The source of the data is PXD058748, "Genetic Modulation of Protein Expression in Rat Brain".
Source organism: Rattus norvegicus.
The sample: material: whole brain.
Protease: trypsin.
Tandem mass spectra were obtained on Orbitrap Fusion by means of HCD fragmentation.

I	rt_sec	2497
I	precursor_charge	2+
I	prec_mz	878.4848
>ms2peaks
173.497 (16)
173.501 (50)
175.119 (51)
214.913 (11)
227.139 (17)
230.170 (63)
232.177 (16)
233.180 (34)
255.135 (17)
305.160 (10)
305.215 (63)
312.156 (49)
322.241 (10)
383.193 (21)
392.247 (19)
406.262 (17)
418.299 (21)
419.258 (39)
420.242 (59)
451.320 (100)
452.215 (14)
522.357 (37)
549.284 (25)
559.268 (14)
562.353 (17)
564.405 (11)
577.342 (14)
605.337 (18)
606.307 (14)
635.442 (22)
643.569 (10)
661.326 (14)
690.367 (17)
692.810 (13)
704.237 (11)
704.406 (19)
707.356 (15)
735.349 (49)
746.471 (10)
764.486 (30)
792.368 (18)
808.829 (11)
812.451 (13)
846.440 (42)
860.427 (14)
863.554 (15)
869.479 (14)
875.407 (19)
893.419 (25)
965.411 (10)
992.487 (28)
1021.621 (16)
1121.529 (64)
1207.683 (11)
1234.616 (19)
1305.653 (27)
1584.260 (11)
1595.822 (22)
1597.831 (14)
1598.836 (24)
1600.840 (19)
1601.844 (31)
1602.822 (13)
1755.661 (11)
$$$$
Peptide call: (+304.21)-DEGEGTVELAK(+304.21)
Probability correct: 0.99
Modifications: a TMTpro tag on the N-terminus and a TMTpro tag on K11
Intensity explained: 45%
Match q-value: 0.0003
From protein: Rho GTPase activating protein 22 (Arhgap22, A0A0G2JTT7)
Residues: 277-287
Order not shown by the fragments: none
What each peak is: 305.215 -> whole tag, 392.247 -> a1, 420.242 -> b1, 451.320 -> y1, 522.357 -> y2, 549.284 -> b2, 606.307 -> b3, 635.442 -> y3, 707.356 -> a4, 735.349 -> b4, 746.471 -> y4-H2O, 764.486 -> y4, 792.368 -> b5, 863.554 -> y5, 869.479 -> p-H2O++, 875.407 -> b6-H2O, 893.419 -> b6, 992.487 -> b7, 1021.621 -> y7, 1121.529 -> b8, 1207.683 -> y9, 1234.616 -> b9, 1305.653 -> b10